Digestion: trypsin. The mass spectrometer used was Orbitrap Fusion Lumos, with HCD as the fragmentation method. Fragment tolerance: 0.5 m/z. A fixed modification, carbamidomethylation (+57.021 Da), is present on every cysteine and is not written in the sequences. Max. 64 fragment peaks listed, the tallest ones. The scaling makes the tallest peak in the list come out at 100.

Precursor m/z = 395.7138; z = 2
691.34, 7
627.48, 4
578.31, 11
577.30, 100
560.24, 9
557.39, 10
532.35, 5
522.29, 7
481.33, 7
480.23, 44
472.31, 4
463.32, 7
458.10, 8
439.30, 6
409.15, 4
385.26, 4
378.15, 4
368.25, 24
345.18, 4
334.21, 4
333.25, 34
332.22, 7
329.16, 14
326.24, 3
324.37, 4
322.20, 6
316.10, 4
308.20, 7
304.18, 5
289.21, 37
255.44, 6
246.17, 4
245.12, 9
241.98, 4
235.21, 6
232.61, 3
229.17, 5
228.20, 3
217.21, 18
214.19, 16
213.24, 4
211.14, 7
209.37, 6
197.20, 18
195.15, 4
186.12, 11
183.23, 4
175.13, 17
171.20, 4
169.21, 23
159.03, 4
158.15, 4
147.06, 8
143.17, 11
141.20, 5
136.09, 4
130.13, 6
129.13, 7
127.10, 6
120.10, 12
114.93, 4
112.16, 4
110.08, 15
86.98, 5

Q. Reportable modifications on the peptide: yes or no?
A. No modifications to list.

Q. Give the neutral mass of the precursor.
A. It comes to 789.413 Da, via (m/z − 1.00728) × 2.

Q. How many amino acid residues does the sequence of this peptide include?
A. A total of 7 residues.

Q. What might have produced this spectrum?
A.
1. VNPFSAR	99%

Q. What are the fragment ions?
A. 120.10: Imm-F | 175.13: y1 | 186.12: a2 | 197.20: b2-NH3 | 214.19: b2 | 229.17: y2-NH3 | 246.17: y2 | 289.21: y5++ | 333.25: y3 | 458.10: b4 | 480.23: y4 | 481.33: y4 13C | 560.24: y5-NH3 | 577.30: y5 | 578.31: y5 13C | 691.34: y6

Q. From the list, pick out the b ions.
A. b2 and b4.

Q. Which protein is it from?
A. Dual specificity testis-specific protein kinase 2 (TESK2, Q96S53, Homo sapiens), residues 399 to 405.

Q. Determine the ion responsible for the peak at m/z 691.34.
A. The peak at m/z 691.34 belongs to y6, i.e. the last 6 residues (NPFSAR), charge 1+.